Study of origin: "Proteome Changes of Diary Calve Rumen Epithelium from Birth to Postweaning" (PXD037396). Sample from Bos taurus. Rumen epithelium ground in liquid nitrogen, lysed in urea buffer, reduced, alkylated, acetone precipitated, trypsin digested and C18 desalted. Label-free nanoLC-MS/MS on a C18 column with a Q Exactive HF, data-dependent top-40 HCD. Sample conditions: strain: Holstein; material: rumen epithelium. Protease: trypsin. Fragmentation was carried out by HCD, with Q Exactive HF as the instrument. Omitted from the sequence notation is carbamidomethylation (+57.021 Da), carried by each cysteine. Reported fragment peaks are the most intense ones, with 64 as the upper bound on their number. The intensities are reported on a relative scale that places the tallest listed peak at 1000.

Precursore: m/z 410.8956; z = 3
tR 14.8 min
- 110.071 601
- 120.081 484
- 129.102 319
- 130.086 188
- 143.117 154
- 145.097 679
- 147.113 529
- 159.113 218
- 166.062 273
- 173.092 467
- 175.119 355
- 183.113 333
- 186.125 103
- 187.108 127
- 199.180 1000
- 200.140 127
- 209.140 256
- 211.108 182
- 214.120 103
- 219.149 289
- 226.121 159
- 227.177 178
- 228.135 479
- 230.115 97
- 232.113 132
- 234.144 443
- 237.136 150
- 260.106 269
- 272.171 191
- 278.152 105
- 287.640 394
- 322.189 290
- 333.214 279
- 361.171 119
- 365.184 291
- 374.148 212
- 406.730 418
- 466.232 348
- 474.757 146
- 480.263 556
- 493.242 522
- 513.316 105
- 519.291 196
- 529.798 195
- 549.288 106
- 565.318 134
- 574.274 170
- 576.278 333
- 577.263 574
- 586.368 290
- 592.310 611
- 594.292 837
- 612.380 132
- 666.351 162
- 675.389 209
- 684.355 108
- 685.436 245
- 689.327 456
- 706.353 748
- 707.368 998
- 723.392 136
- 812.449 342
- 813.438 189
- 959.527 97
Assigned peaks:
145.097  a2
110.071  immonium H
480.263  y8++
147.113  y1
120.081  immonium F
173.092  b2
406.730  y7++
812.449  y7
183.113  y3++
129.102  y1-H2O
675.389  y6
519.291  y5
529.798  y9++
130.086  y1-NH3
565.318  y10++
959.527  y8
Assignment: TAVFHRPGAFK [firm]
Mods: none
Elemental formula: C58H87N17O13
Calculated mass: 1229.6669 Da
Matched intensity: 29%
Bond coverage: 8 of 10
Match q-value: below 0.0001
Taxon: Bos taurus
Stretches of unproven order: P7-G8, A9-F10